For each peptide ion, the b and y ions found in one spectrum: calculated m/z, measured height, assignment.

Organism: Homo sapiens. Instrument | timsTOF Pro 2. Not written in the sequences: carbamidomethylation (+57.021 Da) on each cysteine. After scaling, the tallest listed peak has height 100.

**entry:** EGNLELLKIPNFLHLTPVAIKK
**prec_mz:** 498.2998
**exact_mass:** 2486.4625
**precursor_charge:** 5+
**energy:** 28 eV
|| n || m/z (Th) || int [%] || ion ||
|| 1 || 275.208 || 35.1 || y2 ||
|| 2 || 301.114 || 64.5 || b3 ||
|| 3 || 388.292 || 36.1 || y3 ||
|| 4 || 459.329 || 100.0 || y4 ||
|| 5 || 558.397 || 38.1 || y5 ||
|| 6 || 560.366 || 12.4 || y10++ ||
|| 7 || 655.450 || 42.3 || y6 ||
|| 8 || 690.922 || 56.7 || y12++ ||
|| 9 || 739.448 || 71.1 || y13++ ||
|| 10 || 756.498 || 39.2 || y7 ||
|| 11 || 869.582 || 47.4 || y8 ||

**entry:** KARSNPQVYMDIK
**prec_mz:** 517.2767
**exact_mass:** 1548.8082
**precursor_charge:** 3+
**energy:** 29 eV
|| n || m/z (Th) || int [%] || ion ||
|| 1 || 260.197 || 40.7 || y2 ||
|| 2 || 279.161 || 21.7 || b5++ ||
|| 3 || 375.224 || 52.2 || y3 ||
|| 4 || 391.717 || 100.0 || b7++ ||
|| 5 || 497.257 || 48.6 || y8++ ||
|| 6 || 506.264 || 49.0 || y4 ||
|| 7 || 522.783 || 64.0 || b9++ ||
|| 8 || 554.279 || 41.9 || y9++ ||
|| 9 || 557.315 || 29.2 || b5 ||
|| 10 || 645.817 || 33.6 || b11++ ||
|| 11 || 669.328 || 35.6 || y5 ||
|| 12 || 675.845 || 34.0 || y11++ ||
|| 13 || 702.359 || 37.2 || b12++ ||
|| 14 || 711.364 || 59.7 || y12++ ||
|| 15 || 768.396 || 35.6 || y6 ||
|| 16 || 782.427 || 24.5 || b7 ||
|| 17 || 881.495 || 13.8 || b8 ||
|| 18 || 896.455 || 40.7 || y7 ||
|| 19 || 1044.558 || 9.5 || b9 ||
|| 20 || 1107.550 || 7.5 || y9 ||

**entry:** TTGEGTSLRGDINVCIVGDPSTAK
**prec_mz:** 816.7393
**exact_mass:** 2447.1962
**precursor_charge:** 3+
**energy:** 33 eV
|| n || m/z (Th) || int [%] || ion ||
|| 1 || 389.167 || 51.6 || b4 ||
|| 2 || 406.230 || 26.6 || y4 ||
|| 3 || 444.245 || 59.7 || y9++ ||
|| 4 || 503.282 || 48.4 || y5 ||
|| 5 || 524.261 || 95.6 || y10++ ||
|| 6 || 538.254 || 31.9 || b11++ ||
|| 7 || 547.236 || 31.1 || b6 ||
|| 8 || 594.796 || 69.3 || b12++ ||
|| 9 || 618.309 || 20.6 || y6 ||
|| 10 || 630.816 || 62.1 || y12++ ||
|| 11 || 651.818 || 37.9 || b13++ ||
|| 12 || 675.331 || 100.0 || y7 ||
|| 13 || 687.358 || 27.4 || y13++ ||
|| 14 || 701.352 || 82.3 || b14++ ||
|| 15 || 773.383 || 43.6 || y15++ ||
|| 16 || 774.399 || 72.6 || y8 ||
|| 17 || 781.367 || 35.5 || b15++ ||
|| 18 || 837.909 || 39.9 || b16++ ||
|| 19 || 887.444 || 35.1 || b17++ ||
|| 20 || 887.483 || 73.4 || y9 ||
|| 21 || 903.453 || 4.4 || b9 ||
|| 22 || 915.954 || 9.3 || b18++ ||
|| 23 || 951.491 || 35.9 || y18++ ||
|| 24 || 973.468 || 41.9 || b19++ ||
|| 25 || 1002.015 || 60.5 || y19++ ||
|| 26 || 1021.994 || 27.8 || b20++ ||
|| 27 || 1030.526 || 37.1 || y20++ ||
|| 28 || 1047.514 || 29.0 || y10 ||
|| 29 || 1075.501 || 20.2 || b11 ||
|| 30 || 1116.034 || 31.1 || b22++ ||
|| 31 || 1123.558 || 35.1 || y22++ ||
|| 32 || 1146.582 || 21.4 || y11 ||
|| 33 || 1188.585 || 33.5 || b12 ||
|| 34 || 1260.625 || 7.3 || y12 ||
|| 35 || 1302.628 || 35.9 || b13 ||
|| 36 || 1401.697 || 12.9 || b14 ||
|| 37 || 1561.728 || 16.5 || b15 ||

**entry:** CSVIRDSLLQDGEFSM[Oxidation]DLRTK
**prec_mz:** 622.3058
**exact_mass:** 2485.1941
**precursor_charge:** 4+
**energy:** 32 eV
|| n || m/z (Th) || int [%] || ion ||
|| 1 || 347.138 || 30.9 || b3 ||
|| 2 || 404.262 || 35.3 || y3 ||
|| 3 || 409.695 || 61.0 || b7++ ||
|| 4 || 433.724 || 28.8 || y7++ ||
|| 5 || 460.222 || 18.6 || b4 ||
|| 6 || 466.237 || 47.8 || b8++ ||
|| 7 || 507.258 || 30.2 || y8++ ||
|| 8 || 517.346 || 30.2 || y4 ||
|| 9 || 522.779 || 60.4 || b9++ ||
|| 10 || 571.779 || 30.5 || y9++ ||
|| 11 || 600.290 || 60.0 || y10++ ||
|| 12 || 632.373 || 48.5 || y5 ||
|| 13 || 644.322 || 30.2 || b11++ ||
|| 14 || 657.803 || 85.7 || y11++ ||
|| 15 || 721.833 || 100.0 || y12++ ||
|| 16 || 737.354 || 32.2 || b13++ ||
|| 17 || 778.375 || 97.6 || y13++ ||
|| 18 || 779.408 || 10.5 || y6 ||
|| 19 || 818.383 || 47.1 || b7 ||
|| 20 || 866.440 || 37.6 || y7 ||
|| 21 || 931.467 || 3.1 || b8 ||
|| 22 || 1013.508 || 21.0 || y8 ||
|| 23 || 1044.551 || 44.4 || b9 ||
|| 24 || 1142.551 || 16.9 || y9 ||
|| 25 || 1314.599 || 26.4 || y11 ||
|| 26 || 1344.658 || 21.0 || b12 ||
|| 27 || 1442.658 || 38.3 || y12 ||
|| 28 || 1555.742 || 30.2 || y13 ||